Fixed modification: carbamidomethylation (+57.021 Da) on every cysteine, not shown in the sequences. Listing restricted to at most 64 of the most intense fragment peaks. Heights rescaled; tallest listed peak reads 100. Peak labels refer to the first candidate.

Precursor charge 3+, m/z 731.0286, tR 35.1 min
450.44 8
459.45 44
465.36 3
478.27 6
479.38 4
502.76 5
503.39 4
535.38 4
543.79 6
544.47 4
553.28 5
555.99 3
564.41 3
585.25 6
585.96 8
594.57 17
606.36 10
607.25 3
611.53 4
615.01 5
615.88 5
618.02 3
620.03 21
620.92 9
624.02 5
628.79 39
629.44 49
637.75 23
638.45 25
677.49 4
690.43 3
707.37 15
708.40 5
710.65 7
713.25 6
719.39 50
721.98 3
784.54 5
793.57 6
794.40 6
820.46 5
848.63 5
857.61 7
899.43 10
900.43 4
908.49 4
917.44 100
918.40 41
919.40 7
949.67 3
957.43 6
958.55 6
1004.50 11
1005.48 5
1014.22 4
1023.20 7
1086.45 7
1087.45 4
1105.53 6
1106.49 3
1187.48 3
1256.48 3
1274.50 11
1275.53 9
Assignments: 478.27 = y4 | 606.36 = y5 | 707.37 = y6 | 820.46 = y7 | 917.44 = y8 | 459.45 = y8²⁺ | 1004.50 = y9 | 502.76 = y9²⁺ | 1105.53 = y10 | 553.28 = y10²⁺ | 957.43 = b8 | 1086.45 = b9 | 543.79 = b9²⁺ | 1187.48 = b10 | 594.57 = b10²⁺ | 1274.50 = b11 | 637.75 = b11²⁺ | 958.55 = b17²⁺ | 628.79 = b11-H2O²⁺ | 607.25 = y5 M+1 | 708.40 = y6 M+1 | 918.40 = y8 M+1 | 1005.48 = y9 M+1 | 1087.45 = b9 M+1 | 1106.49 = y10 M+1 | 1275.53 = b11 M+1
Potential peptides:
1. ANLHMNLYETSPLTQTTEK (0.99)
Modifications: none; Formula: C94H151N25O33S; Precursor error: +0.6 ppm; Explained intensity: 55%; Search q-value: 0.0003; Neutral mass: 2190.064 Da; Order not fixed by the main ion series: A1-Y8, E18-K19

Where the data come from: The sample: run type: standard; material: synthetic tryptic peptide pool. Measured on Orbitrap Fusion ETD (CID). Fragment m/z values are accurate only to about 0.5. The peptides are synthetic standards.